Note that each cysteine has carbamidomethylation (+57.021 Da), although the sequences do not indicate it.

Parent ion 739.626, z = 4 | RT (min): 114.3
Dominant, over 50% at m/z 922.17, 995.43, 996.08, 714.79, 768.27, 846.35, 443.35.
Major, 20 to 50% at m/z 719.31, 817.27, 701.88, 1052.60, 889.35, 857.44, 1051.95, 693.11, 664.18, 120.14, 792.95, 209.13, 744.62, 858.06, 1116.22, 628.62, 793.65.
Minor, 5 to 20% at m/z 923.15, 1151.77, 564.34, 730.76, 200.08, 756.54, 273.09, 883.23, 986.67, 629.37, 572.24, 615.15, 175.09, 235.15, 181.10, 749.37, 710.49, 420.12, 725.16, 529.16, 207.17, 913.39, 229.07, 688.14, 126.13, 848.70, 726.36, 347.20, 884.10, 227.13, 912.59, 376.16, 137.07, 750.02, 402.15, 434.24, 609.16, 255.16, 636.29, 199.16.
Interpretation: [Acetyl]-M[Oxidation]TESFAQLFEESLKEIETRPGSIVR, probability 99%
Elemental formula: C129H207N33O44S; Monoisotopic mass: 2954.4695 Da; Matched intensity: 58%; Backbone bonds with an ion: 15 of 24; Precursor neutral mass: 2954.475 Da; Stretches of unproven order: M1-T2, K14-E15, I16-E17, T18-V24
Peak annotations:
F immonium: 120.14
y1: 175.09
b2-H2O: 273.09
b3-H2O: 402.15
b3: 420.12
y8²⁺: 443.35
y14³⁺: 529.16
y10²⁺: 564.34
y15³⁺: 572.24
y16³⁺: 615.15
b5-H2O: 636.29
y17³⁺: 664.18
y12²⁺: 693.11
y18³⁺: 701.88
b6: 725.16
y19³⁺: 744.62
y13²⁺: 749.37
y20³⁺: 768.27
y14²⁺: 792.95
y21³⁺: 817.27
y22³⁺: 846.35
y15²⁺: 857.44
y23³⁺: 889.35
y16²⁺: 922.17
y17-H2O²⁺: 986.67
y17²⁺: 995.43
y18²⁺: 1051.95
y19²⁺: 1116.22
y20²⁺: 1151.77

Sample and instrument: The specimen is from Salmonella phage SPN3US. Sample conditions: material: cells; medium: M9CA medium with glucose. Enzyme: trypsin. Instrument of acquisition: Orbitrap Fusion Lumos. Fragment masses are of low resolution, good to about 0.5 m/z.